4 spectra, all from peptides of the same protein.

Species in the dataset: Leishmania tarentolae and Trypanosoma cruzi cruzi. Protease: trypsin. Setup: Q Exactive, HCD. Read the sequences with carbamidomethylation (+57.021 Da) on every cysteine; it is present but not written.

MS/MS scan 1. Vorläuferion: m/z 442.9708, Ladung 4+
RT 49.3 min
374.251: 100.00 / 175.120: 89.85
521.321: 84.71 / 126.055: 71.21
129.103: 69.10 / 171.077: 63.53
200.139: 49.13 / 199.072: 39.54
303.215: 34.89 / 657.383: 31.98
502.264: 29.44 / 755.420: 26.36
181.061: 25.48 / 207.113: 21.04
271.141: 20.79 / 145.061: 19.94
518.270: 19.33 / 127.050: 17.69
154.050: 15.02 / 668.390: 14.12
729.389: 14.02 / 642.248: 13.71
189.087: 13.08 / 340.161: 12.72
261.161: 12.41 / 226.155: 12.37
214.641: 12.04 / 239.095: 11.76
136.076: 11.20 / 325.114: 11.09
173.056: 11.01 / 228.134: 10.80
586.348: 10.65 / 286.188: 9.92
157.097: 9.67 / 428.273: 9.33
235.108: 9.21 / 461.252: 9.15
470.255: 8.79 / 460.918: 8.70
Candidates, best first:
1. ESGDDRPKESFFAKR (99%)
Peak annotations:
374.251: 100.00 y3 / 175.120: 89.85 y1
521.321: 84.71 y4 / 126.055: 71.21 ?
129.103: 69.10 ? / 171.077: 63.53 ?
200.139: 49.13 internal AK / 199.072: 39.54 b2-H2O
303.215: 34.89 y2 / 657.383: 31.98 ?
502.264: 29.44 ? / 755.420: 26.36 y6
181.061: 25.48 ? / 207.113: 21.04 internal SF-CO
271.141: 20.79 ? / 145.061: 19.94 internal SG
518.270: 19.33 y13+++ / 127.050: 17.69 internal SG-H2O
154.050: 15.02 ? / 668.390: 14.12 y5
729.389: 14.02 ? / 642.248: 13.71 b6-H2O
189.087: 13.08 a2 / 340.161: 12.72 ?
261.161: 12.41 y4++ / 226.155: 12.37 internal PK
214.641: 12.04 ? / 239.095: 11.76 ?
136.076: 11.20 ? / 325.114: 11.09 ?
173.056: 11.01 internal GD / 228.134: 10.80 ?
586.348: 10.65 ? / 286.188: 9.92 y2-NH3
157.097: 9.67 ? / 428.273: 9.33 ?
235.108: 9.21 internal SF / 461.252: 9.15 y11+++ 13C
470.255: 8.79 ? / 460.918: 8.70 y11+++

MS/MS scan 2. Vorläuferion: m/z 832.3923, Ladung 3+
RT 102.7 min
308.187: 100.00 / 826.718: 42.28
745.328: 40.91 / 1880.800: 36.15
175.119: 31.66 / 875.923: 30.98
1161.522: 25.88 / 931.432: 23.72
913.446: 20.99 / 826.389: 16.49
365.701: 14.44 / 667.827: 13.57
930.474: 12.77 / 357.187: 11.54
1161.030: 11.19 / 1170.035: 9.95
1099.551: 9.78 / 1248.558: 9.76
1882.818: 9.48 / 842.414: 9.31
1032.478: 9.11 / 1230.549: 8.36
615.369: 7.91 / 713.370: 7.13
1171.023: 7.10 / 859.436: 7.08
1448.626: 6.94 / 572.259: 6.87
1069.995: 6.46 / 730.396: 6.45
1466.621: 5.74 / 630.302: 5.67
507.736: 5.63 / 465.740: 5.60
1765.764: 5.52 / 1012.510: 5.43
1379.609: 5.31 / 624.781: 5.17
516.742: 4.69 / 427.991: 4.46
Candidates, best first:
1. RAECIDSVTESMSVAEDAAAARR (99%)
Peak annotations:
308.187: 100.00 y6++ / 826.718: 42.28 prec-NH3+++
745.328: 40.91 b6 / 1880.800: 36.15 b17
175.119: 31.66 y1 / 875.923: 30.98 y17++
1161.522: 25.88 b10 / 931.432: 23.72 b8
913.446: 20.99 y9-NH3 / 826.389: 16.49 prec-H2O+++
365.701: 14.44 y7++ / 667.827: 13.57 y13++
930.474: 12.77 y9 / 357.187: 11.54 b3
1161.030: 11.19 b22++ / 1170.035: 9.95 y22++
1099.551: 9.78 y11-NH3 / 1248.558: 9.76 b11
1882.818: 9.48 ? / 842.414: 9.31 y8-NH3
1032.478: 9.11 b9 / 1230.549: 8.36 b11-H2O
615.369: 7.91 y6 / 713.370: 7.13 y7-NH3
1171.023: 7.10 ? / 859.436: 7.08 y8
1448.626: 6.94 b13-H2O / 572.259: 6.87 b10-H2O++
1069.995: 6.46 y20++ / 730.396: 6.45 y7
1466.621: 5.74 b13 / 630.302: 5.67 b5
507.736: 5.63 b9-H2O++ / 465.740: 5.60 y9++
1765.764: 5.52 b16 / 1012.510: 5.43 y10-NH3
1379.609: 5.31 ? / 624.781: 5.17 b11++
516.742: 4.69 b9++ / 427.991: 4.46 ?

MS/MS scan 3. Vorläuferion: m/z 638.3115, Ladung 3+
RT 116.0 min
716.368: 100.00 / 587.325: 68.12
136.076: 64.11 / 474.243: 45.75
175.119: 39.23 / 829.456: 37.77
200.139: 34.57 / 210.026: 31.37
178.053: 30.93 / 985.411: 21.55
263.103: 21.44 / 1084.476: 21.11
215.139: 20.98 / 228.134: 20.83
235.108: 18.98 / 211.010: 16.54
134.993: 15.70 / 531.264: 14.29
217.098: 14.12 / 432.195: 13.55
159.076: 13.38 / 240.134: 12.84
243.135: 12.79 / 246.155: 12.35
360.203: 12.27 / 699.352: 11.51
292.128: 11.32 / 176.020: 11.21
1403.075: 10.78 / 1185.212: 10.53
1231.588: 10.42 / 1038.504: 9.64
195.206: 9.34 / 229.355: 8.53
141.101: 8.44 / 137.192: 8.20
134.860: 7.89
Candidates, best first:
1. FDYQKMGDVLEINNAR (99%)
Peak annotations:
716.368: 100.00 y6 / 587.325: 68.12 y5
136.076: 64.11 imm(Y) / 474.243: 45.75 y4
175.119: 39.23 y1 / 829.456: 37.77 y7
200.139: 34.57 internal IN-CO / 210.026: 31.37 ?
178.053: 30.93 ? / 985.411: 21.55 b8
263.103: 21.44 b2 / 1084.476: 21.11 b9
215.139: 20.98 internal LE-CO / 228.134: 20.83 internal IN
235.108: 18.98 a2 / 211.010: 16.54 ?
134.993: 15.70 ? / 531.264: 14.29 ?
217.098: 14.12 ? / 432.195: 13.55 ?
159.076: 13.38 ? / 240.134: 12.84 ?
243.135: 12.79 internal LE / 246.155: 12.35 y2
360.203: 12.27 y3 / 699.352: 11.51 y6-NH3
292.128: 11.32 internal YQ / 176.020: 11.21 ?
1403.075: 10.78 ? / 1185.212: 10.53 ?
1231.588: 10.42 ? / 1038.504: 9.64 ?
195.206: 9.34 ? / 229.355: 8.53 ?
141.101: 8.44 ? / 137.192: 8.20 ?
134.860: 7.89 ?

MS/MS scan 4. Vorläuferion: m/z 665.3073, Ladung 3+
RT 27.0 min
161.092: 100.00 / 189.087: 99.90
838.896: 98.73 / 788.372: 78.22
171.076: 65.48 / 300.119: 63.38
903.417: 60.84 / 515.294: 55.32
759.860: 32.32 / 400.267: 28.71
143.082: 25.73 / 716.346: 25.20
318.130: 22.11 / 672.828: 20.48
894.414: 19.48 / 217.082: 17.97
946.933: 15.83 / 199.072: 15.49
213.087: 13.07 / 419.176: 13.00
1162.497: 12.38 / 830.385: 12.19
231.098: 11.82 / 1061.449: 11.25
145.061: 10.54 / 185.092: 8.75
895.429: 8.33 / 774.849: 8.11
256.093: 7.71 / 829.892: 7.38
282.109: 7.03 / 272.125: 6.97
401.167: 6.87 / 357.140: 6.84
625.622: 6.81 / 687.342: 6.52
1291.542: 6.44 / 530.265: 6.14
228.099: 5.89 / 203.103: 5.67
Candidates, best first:
1. TSETGSSGVERESGDDRPK (99%)
Peak annotations:
161.092: 100.00 a2 / 189.087: 99.90 b2
838.896: 98.73 y16++ / 788.372: 78.22 y15++
171.076: 65.48 b2-H2O / 300.119: 63.38 b3-H2O
903.417: 60.84 y8 / 515.294: 55.32 y4
759.860: 32.32 y14++ / 400.267: 28.71 y3
143.082: 25.73 ? / 716.346: 25.20 y13++
318.130: 22.11 b3 / 672.828: 20.48 y12++
894.414: 19.48 y17-H2O++ / 217.082: 17.97 internal SE
946.933: 15.83 y18++ / 199.072: 15.49 internal SE-H2O
213.087: 13.07 internal ET-H2O / 419.176: 13.00 b4
1162.497: 12.38 ? / 830.385: 12.19 y16-NH3++
231.098: 11.82 internal ET / 1061.449: 11.25 ?
145.061: 10.54 internal GS / 185.092: 8.75 ?
895.429: 8.33 ? / 774.849: 8.11 ?
256.093: 7.71 ? / 829.892: 7.38 y16-H2O++
282.109: 7.03 ? / 272.125: 6.97 ?
401.167: 6.87 b4-H2O / 357.140: 6.84 ?
625.622: 6.81 ? / 687.342: 6.52 y6
1291.542: 6.44 ? / 530.265: 6.14 y9++
228.099: 5.89 ? / 203.103: 5.67 internal ET-CO

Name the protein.
DUF4460 domain-containing protein (LtaPh_2619800, A0A640KJ79, Leishmania tarentolae).

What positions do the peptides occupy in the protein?
TSETGSSGVERESGDDRPK (90-108), ESGDDRPKESFFAKR (101-115), RAECIDSVTESMSVAEDAAAARR (183-205), FDYQKMGDVLEINNAR (706-721).

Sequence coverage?
The protein has 739 residues and they cover 65 of them (9%).